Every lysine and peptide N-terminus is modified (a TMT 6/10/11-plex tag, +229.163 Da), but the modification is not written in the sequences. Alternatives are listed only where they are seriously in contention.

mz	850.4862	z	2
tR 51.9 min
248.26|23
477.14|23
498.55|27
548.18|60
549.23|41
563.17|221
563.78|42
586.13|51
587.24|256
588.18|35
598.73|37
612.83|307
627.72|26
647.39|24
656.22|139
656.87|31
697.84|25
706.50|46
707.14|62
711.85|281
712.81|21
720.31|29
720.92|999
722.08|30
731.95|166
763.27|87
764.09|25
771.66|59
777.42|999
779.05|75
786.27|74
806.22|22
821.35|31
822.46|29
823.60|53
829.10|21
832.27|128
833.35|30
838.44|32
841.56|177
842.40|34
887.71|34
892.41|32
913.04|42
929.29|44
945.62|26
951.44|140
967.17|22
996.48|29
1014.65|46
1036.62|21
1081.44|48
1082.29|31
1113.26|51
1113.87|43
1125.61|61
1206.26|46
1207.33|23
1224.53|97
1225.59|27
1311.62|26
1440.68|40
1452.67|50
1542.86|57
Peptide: KPSPQEVSELQ 99%
Theoretical neutral mass: 1698.9558 Da
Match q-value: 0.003
Protein match: Activating signal cointegrator 1 (TRIP4, Q15650)
Location: 475-485
Precursor neutral mass: 1698.958 Da
Residues whose order the peaks leave open: P2-S3
Ions assigned:
720.92: b9^2+
777.42: b10^2+
612.83: b7^2+
711.85: b9-18^2+
587.24: b1
563.17: b6^2+
841.56: precursor-18^2+
656.22: a2 or b8^2+
832.27: y7
1224.53: b7
1125.61: b6
929.29: y8
1440.68: b9
588.18: b1 13C
833.35: y7 13C
996.48: b5
1225.59: b7 13C
1311.62: b8

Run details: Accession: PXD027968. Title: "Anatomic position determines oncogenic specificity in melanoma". Sample species: Homo sapiens. The study asks why CRKL amplification drives acral melanoma and identifies CRKL interaction partners by immunoprecipitation mass spectrometry. A melanoma cell line overexpressing V5-tagged CRKL was compared with one overexpressing untagged CRKL, with anti-V5 pull-downs in replicates combined into one TMT11-plex set. Conditions of this sample: strain: WM3918; material: melanoma cells; genotype: CRKL overexpression; extract: anti-V5 immunoprecipitation; multiplexed groups: V5-tagged CRKL bait (6 replicates) and untagged CRKL control (5 replicates). Protein cleavage by trypsin. Instrument: Orbitrap Fusion Lumos; fragmentation: CID. MS2 resolution: low (0.5 m/z tolerance).